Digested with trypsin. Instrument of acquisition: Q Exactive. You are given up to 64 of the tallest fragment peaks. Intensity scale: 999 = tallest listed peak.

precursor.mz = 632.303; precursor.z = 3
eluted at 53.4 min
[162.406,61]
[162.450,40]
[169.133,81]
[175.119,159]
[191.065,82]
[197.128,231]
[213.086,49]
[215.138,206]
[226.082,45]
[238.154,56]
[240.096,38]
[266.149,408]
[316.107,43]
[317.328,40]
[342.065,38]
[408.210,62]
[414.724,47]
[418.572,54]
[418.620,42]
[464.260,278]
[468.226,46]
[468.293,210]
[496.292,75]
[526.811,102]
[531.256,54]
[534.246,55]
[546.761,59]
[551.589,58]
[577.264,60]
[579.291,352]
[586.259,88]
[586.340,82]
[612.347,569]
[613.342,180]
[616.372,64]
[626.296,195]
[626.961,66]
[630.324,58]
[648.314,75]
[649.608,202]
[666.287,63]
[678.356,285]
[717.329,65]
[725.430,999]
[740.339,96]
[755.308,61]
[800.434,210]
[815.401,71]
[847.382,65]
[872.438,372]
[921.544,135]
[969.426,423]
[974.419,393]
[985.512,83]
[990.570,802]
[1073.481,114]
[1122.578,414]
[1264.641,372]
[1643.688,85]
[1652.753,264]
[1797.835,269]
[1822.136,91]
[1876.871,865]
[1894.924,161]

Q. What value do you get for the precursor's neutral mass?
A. 1893.887 Da, calculated as (m/z − 1.00728) × 3.

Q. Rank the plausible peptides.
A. ELDDYHHLGHVDAAFR
Conf.: 90%

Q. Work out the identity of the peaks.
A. [(1122.58, "y10"), (872.44, "y8"), (579.29, "y5"), (678.36, "y6"), (464.26, "y4"), (1652.75, "y14"), (215.14, "a2"), (626.30, "parent-H2O+++"), (175.12, "y1"), (985.51, "y9"), (815.40, "y7"), (408.21, "y7++"), (755.31, "b6-H2O"), (630.32, "y11++"), (551.59, "y14+++")]